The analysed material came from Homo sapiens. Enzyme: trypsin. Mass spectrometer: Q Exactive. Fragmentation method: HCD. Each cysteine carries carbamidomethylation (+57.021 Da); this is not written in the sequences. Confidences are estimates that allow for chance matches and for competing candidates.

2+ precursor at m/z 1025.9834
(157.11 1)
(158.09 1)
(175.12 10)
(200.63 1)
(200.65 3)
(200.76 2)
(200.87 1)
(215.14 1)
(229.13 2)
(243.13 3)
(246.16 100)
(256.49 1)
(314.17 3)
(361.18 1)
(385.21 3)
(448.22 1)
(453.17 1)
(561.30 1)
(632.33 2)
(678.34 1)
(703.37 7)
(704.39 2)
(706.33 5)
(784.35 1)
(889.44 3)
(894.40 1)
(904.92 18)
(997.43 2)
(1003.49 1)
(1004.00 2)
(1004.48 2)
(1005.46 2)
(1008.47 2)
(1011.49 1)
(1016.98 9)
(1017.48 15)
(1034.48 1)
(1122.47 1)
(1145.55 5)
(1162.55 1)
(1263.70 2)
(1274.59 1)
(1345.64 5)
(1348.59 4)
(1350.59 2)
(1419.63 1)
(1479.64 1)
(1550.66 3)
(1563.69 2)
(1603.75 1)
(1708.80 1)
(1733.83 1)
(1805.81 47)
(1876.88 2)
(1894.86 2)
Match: LEAAVAEAEQQGEAALSDAR + a sodium ion in place of a proton (+21.982 Da) (site open) (very likely)
Protein: Keratin, type II cuticular Hb5 (KRT85, P78386) | Protein positions: 363-382
Fragment ions: 157.11 = y1-H2O | 158.09 = y1-NH3 | 175.12 = y1 | 215.14 = a2 | 229.13 = y2-NH3 | 243.13 = b2 | 246.16 = y2 | 314.17 = b3 | 361.18 = y3 | 385.21 = b4 | 448.22 = y4 | 561.30 = y5 | 632.33 = y6 | 678.34 = a7 | 703.37 = y7 | 706.33 = b7 | 784.35 = y15²⁺ | 889.44 = y9 | 904.92 = y18²⁺ | 1016.98 = precursor-H2O²⁺ | 1017.48 = precursor-H2O²⁺ M+1 | 1034.48 = b10 | 1145.55 = y11 | 1162.55 = b11 | 1274.59 = y12 | 1345.64 = y13 | 1348.59 = b13 | 1419.63 = b14 | 1479.64 = y14-NH3 | 1550.66 = y15-NH3 | 1603.75 = b16 | 1805.81 = b18